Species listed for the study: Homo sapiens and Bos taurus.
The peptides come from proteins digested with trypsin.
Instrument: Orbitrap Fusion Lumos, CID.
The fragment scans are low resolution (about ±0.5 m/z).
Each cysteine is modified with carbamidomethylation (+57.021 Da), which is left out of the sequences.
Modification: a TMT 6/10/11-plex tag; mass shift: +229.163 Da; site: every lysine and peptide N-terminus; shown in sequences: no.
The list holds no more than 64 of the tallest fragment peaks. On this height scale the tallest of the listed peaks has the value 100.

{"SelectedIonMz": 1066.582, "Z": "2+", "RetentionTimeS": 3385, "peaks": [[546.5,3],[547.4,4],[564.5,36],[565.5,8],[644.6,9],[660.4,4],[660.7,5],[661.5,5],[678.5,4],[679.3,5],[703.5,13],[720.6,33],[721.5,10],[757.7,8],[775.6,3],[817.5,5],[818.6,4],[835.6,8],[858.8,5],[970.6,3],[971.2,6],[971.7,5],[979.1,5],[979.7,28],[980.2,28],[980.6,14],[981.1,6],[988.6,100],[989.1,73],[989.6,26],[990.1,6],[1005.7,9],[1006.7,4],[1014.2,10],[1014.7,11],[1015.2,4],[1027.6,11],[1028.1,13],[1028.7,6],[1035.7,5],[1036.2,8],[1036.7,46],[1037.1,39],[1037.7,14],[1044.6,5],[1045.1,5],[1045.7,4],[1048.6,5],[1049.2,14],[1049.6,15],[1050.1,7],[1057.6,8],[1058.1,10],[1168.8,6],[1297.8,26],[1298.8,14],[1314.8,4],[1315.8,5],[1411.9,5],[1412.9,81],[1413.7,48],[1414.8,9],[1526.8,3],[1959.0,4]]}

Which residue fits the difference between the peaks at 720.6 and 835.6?
Peak-to-peak difference 115.0; matches aspartate (D), residue mass 115.0.

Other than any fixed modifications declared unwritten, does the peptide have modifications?
No modifications to list.

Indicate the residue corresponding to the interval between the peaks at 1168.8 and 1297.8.
The two peaks differ by 129.0; this matches glutamate (E), residue mass 129.0.

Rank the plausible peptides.
GKITFYEDRGFQGR
Probability: 99%

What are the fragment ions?
mz,ion
564.5,y5
720.6,y6
835.6,y7
644.6,b2
757.7,b3
858.8,b4
1005.7,b5
1168.8,b6
1297.8,b7
1412.9,b8
979.7,b13(2+)
546.5,y5-H2O
547.4,y5-NH3
703.5,y6-NH3
817.5,y7-H2O
988.6,b5-NH3
1057.6,prec-H2O(2+)
565.5,y5 M+1
721.5,y6 M+1
1006.7,b5 M+1
1298.8,b7 M+1
1413.7,b8 M+1

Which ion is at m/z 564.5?
For m/z 564.5, the assignment is y5: the last 5 residues (GFQGR), charge 1+.